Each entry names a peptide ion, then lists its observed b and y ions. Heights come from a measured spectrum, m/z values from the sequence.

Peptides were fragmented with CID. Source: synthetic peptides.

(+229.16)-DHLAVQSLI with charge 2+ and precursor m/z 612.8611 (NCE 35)
- m/z=332.22, I=1 [y3]
- m/z=333.69, I=6 [b4++]
- m/z=383.23, I=6 [b5++]
- m/z=447.26, I=43 [b6++]
- m/z=460.28, I=5 [y4]
- m/z=482.26, I=100 [b2]
- m/z=490.77, I=42 [b7++]
- m/z=547.31, I=17 [b8++]
- m/z=559.34, I=5 [y5]
- m/z=595.34, I=11 [b3]
- m/z=666.38, I=10 [b4]
- m/z=765.45, I=19 [b5]
- m/z=893.50, I=6 [b6]

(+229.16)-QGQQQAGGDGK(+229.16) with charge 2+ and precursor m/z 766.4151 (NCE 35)
- m/z=358.23, I=9 [b1]
- m/z=376.28, I=5 [y1]
- m/z=415.25, I=4 [b2]
- m/z=433.30, I=100 [y2]
- m/z=543.31, I=10 [b3]
- m/z=548.32, I=4 [y3]
- m/z=605.35, I=7 [y4]
- m/z=662.37, I=18 [y5]
- m/z=671.37, I=14 [b4]
- m/z=733.40, I=19 [y6]
- m/z=799.43, I=16 [b5]
- m/z=861.46, I=5 [y7]
- m/z=870.46, I=12 [b6]
- m/z=927.48, I=3 [b7]
- m/z=984.51, I=2 [b8]
- m/z=989.52, I=5 [y8]
- m/z=1099.53, I=89 [b9]
- m/z=1156.55, I=1 [b10]
- m/z=1174.60, I=17 [y10]

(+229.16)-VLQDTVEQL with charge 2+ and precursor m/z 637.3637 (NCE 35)
- m/z=260.16, I=12 [y2]
- m/z=329.24, I=3 [b1]
- m/z=389.20, I=14 [y3]
- m/z=442.32, I=5 [b2]
- m/z=488.27, I=3 [y4]
- m/z=570.38, I=6 [b3]
- m/z=589.32, I=2 [y5]
- m/z=685.41, I=4 [b4]
- m/z=704.35, I=2 [y6]
- m/z=786.46, I=16 [b5]
- m/z=832.40, I=2 [y7]
- m/z=885.52, I=100 [b6]
- m/z=945.49, I=2 [y8]
- m/z=1014.57, I=43 [b7]
- m/z=1142.63, I=2 [b8]

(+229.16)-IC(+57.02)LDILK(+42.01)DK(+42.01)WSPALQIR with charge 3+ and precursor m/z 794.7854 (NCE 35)
- m/z=288.20, I=12 [y2]
- m/z=343.25, I=5 [b1]
- m/z=349.22, I=5 [y6++]
- m/z=392.74, I=2 [y7++]
- m/z=416.26, I=25 [y3]
- m/z=485.78, I=4 [y8++]
- m/z=503.28, I=2 [b2]
- m/z=529.35, I=19 [y4]
- m/z=564.34, I=18 [b7++]
- m/z=570.83, I=11 [y9++]
- m/z=600.38, I=14 [y5]
- m/z=616.37, I=4 [b3]
- m/z=621.85, I=9 [b8++]
- m/z=628.34, I=11 [y10++]
- m/z=697.44, I=100 [y6]
- m/z=706.90, I=55 [b9++]
- m/z=713.40, I=20 [y11++]
- m/z=731.40, I=17 [b4]
- m/z=769.94, I=20 [y12++]
- m/z=784.47, I=84 [y7]
- m/z=799.94, I=22 [b10++]
- m/z=826.48, I=5 [y13++]
- m/z=843.46, I=71 [b11++]
- m/z=844.48, I=41 [b5]
- m/z=883.99, I=9 [y14++]
- m/z=891.99, I=6 [b12++]
- m/z=927.51, I=55 [b13++]
- m/z=940.54, I=7 [y15++]
- m/z=957.56, I=40 [b6]
- m/z=970.55, I=52 [y8]
- m/z=984.05, I=32 [b14++]
- m/z=1020.55, I=9 [y16++]
- m/z=1048.08, I=6 [b15++]
- m/z=1104.62, I=63 [b16++]
- m/z=1127.67, I=34 [b7]
- m/z=1140.65, I=4 [y9]
- m/z=1242.70, I=13 [b8]
- m/z=1255.68, I=5 [y10]
- m/z=1412.80, I=12 [b9]
- m/z=1598.88, I=5 [b10]
- m/z=1685.91, I=6 [b11]

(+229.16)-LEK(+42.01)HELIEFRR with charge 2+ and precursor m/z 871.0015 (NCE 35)
- m/z=331.22, I=3 [y2]
- m/z=343.25, I=12 [b1]
- m/z=454.76, I=5 [b5++]
- m/z=472.30, I=34 [b2]
- m/z=478.29, I=25 [y3]
- m/z=511.30, I=6 [b6++]
- m/z=550.30, I=1 [y8++]
- m/z=567.84, I=5 [b7++]
- m/z=607.33, I=9 [y4]
- m/z=632.36, I=13 [b8++]
- m/z=635.36, I=36 [y9++]
- m/z=642.40, I=27 [b3]
- m/z=699.88, I=12 [y10++]
- m/z=705.90, I=8 [b9++]
- m/z=720.42, I=5 [y5]
- m/z=779.46, I=31 [b4]
- m/z=783.95, I=49 [b10++]
- m/z=833.50, I=34 [y6]
- m/z=908.50, I=52 [b5]
- m/z=962.54, I=7 [y7]
- m/z=1021.59, I=26 [b6]
- m/z=1099.60, I=13 [y8]
- m/z=1134.67, I=28 [b7]
- m/z=1263.71, I=76 [b8]
- m/z=1269.71, I=21 [y9]
- m/z=1398.75, I=3 [y10]
- m/z=1410.78, I=16 [b9]
- m/z=1566.88, I=100 [b10]

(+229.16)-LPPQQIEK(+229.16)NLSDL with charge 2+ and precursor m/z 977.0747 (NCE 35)
- m/z=343.25, I=9 [b1]
- m/z=665.42, I=1 [b4]
- m/z=696.93, I=3 [b8++]
- m/z=753.96, I=5 [b9++]
- m/z=757.42, I=4 [y11++]
- m/z=793.48, I=1 [b5]
- m/z=805.95, I=100 [y12++]
- m/z=810.50, I=4 [b10++]
- m/z=854.01, I=3 [b11++]
- m/z=906.56, I=2 [b6]
- m/z=911.53, I=40 [b12++]
- m/z=918.55, I=5 [y6]
- m/z=1035.60, I=3 [b7]
- m/z=1047.59, I=4 [y7]
- m/z=1160.67, I=3 [y8]
- m/z=1288.73, I=2 [y9]
- m/z=1416.79, I=1 [y10]
- m/z=1513.84, I=2 [y11]
- m/z=1610.90, I=28 [y12]

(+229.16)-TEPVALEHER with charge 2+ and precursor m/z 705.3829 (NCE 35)
- m/z=304.16, I=2 [y2]
- m/z=331.22, I=18 [b1]
- m/z=377.70, I=6 [y6++]
- m/z=427.23, I=3 [y7++]
- m/z=441.22, I=45 [y3]
- m/z=460.26, I=61 [b2]
- m/z=475.76, I=3 [y8++]
- m/z=540.28, I=5 [y9++]
- m/z=553.81, I=11 [b8++]
- m/z=557.31, I=2 [b3]
- m/z=570.26, I=5 [y4]
- m/z=618.33, I=22 [b9++]
- m/z=656.38, I=14 [b4]
- m/z=683.35, I=29 [y5]
- m/z=727.42, I=14 [b5]
- m/z=754.38, I=7 [y6]
- m/z=840.50, I=17 [b6]
- m/z=853.45, I=1 [y7]
- m/z=950.51, I=100 [y8]
- m/z=969.55, I=62 [b7]
- m/z=1079.55, I=18 [y9]
- m/z=1106.60, I=7 [b8]
- m/z=1235.65, I=32 [b9]

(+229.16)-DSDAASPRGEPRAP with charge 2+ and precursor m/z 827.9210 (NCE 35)
- m/z=343.21, I=5 [y3]
- m/z=345.20, I=4 [b1]
- m/z=432.23, I=3 [b2]
- m/z=440.26, I=69 [y4]
- m/z=547.26, I=36 [b3]
- m/z=554.80, I=51 [y11++]
- m/z=608.29, I=3 [b10++]
- m/z=612.31, I=3 [y12++]
- m/z=618.29, I=3 [b4]
- m/z=626.33, I=7 [y6]
- m/z=655.83, I=100 [y13++]
- m/z=656.82, I=7 [b11++]
- m/z=689.33, I=2 [b5]
- m/z=734.87, I=19 [b12++]
- m/z=770.39, I=13 [b13++]
- m/z=776.36, I=6 [b6]
- m/z=782.43, I=5 [y7]
- m/z=879.48, I=2 [y8]
- m/z=966.51, I=2 [y9]
- m/z=1029.52, I=5 [b8]
- m/z=1086.54, I=2 [b9]
- m/z=1108.59, I=23 [y11]
- m/z=1215.58, I=63 [b10]
- m/z=1310.64, I=2 [y13]

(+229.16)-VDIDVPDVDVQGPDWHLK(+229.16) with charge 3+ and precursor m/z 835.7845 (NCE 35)
- m/z=313.71, I=6 [y3++]
- m/z=329.24, I=3 [b1]
- m/z=376.28, I=35 [y1]
- m/z=406.75, I=15 [y4++]
- m/z=444.27, I=15 [b2]
- m/z=464.27, I=2 [y5++]
- m/z=489.36, I=46 [y2]
- m/z=512.79, I=18 [y6++]
- m/z=541.30, I=28 [y7++]
- m/z=557.35, I=6 [b3]
- m/z=605.33, I=2 [y8++]
- m/z=626.42, I=42 [y3]
- m/z=654.87, I=34 [y9++]
- m/z=672.38, I=58 [b4]
- m/z=712.38, I=8 [y10++]
- m/z=761.91, I=24 [y11++]
- m/z=771.45, I=100 [b5]
- m/z=812.50, I=22 [y4]
- m/z=819.43, I=1 [y12++]
- m/z=868.50, I=21 [b6]
- m/z=917.49, I=31 [y14++]
- m/z=927.52, I=5 [y5]
- m/z=975.00, I=2 [y15++]
- m/z=983.52, I=30 [b7]
- m/z=1009.00, I=24 [b16++]
- m/z=1024.58, I=29 [y6]
- m/z=1031.54, I=11 [y16++]
- m/z=1065.54, I=18 [b17++]
- m/z=1081.60, I=50 [y7]
- m/z=1082.59, I=35 [b8]
- m/z=1089.06, I=4 [y17++]
- m/z=1197.62, I=47 [b9]
- m/z=1209.66, I=5 [y8]
- m/z=1296.69, I=19 [b10]
- m/z=1308.73, I=3 [y9]
- m/z=1423.75, I=3 [y10]
- m/z=1424.75, I=20 [b11]
- m/z=1481.77, I=9 [b12]
- m/z=1693.85, I=8 [b14]
- m/z=1734.90, I=1 [y13]
- m/z=1879.93, I=1 [b15]